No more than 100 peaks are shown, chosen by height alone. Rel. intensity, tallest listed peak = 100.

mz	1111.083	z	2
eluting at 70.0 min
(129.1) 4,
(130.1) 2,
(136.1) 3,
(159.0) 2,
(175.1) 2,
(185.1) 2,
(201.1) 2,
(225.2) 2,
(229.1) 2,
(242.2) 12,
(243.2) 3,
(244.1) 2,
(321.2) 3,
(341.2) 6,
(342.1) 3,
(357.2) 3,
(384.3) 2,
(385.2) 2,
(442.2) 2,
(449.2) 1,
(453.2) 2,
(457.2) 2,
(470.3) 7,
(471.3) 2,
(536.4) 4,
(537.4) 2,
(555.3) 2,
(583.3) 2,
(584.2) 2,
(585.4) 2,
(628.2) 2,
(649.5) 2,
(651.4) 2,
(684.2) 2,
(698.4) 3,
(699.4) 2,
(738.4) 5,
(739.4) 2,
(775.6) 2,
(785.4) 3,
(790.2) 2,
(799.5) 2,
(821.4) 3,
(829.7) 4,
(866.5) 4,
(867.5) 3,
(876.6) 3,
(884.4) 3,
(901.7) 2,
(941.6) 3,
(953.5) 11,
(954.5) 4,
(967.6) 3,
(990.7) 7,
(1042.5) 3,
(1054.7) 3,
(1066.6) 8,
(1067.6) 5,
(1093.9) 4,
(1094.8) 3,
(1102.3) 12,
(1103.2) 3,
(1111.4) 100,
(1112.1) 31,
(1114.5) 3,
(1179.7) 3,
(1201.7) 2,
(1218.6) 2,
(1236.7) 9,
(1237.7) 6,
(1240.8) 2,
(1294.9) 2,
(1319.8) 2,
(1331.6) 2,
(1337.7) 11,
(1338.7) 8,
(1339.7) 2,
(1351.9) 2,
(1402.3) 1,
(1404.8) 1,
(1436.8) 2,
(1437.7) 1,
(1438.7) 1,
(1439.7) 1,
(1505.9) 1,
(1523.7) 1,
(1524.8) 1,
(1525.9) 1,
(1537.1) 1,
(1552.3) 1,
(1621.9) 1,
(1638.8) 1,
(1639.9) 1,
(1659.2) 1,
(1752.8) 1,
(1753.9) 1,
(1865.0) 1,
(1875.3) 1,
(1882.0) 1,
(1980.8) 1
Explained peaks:
  242.2 b2
  1102.3 precursor-18^2
  1337.7 y13
  953.5 y9
  1236.7 y12
  1066.6 y10
  990.7 y19^2
  470.3 b4
  341.2 b3
  1237.7 y12 iso1
  1067.6 y10 iso1
  738.4 y7
  129.1 y1-18
  866.5 y8
  954.5 y9 iso1
  536.4 y5
  1054.7 y20^2
  884.4 b8
  967.6 b9-18
  876.6 y17^2
  698.4 b6
  785.4 b7
  1179.7 y11
  321.2 y3
  1042.5 b10
  651.4 y6
  739.4 y7 iso1
  453.2 b4-17
  583.3 b5
  1436.8 y14
  471.3 b4 iso1
  555.3 a5
  1240.8 a12
  225.2 b2-17
  1319.8 y13-18
  1218.6 y12-18
  699.4 b6 iso1
  442.2 a4
  449.2 y4
  1437.7 y14 iso1
  1524.8 y15 iso1
  1523.7 y15
  1638.8 y16
  1505.9 y15-18
  1621.9 y16-17
Likeliest peptide: LQVELDSVTGLLSQSDSKSSK (prob. 0.99)
Modified residues: none | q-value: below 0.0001 | Organism: Mus musculus | Precursor neutral mass: 2220.151 Da | Order not fixed by the main ion series: S19-K21

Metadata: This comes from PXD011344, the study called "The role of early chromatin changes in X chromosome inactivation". Species of origin: Mus musculus. Conditions of this sample: strain: TX1072 female embryonic stem cell line or derived clone; material: embryonic stem cell nuclear extract; extract: anti-FLAG immunoprecipitation, on-bead digest. The digest was prepared with trypsin. Instrument: Orbitrap Fusion (fragmentation by HCD). Fragments were measured at unit resolution, so match them within 0.5 m/z.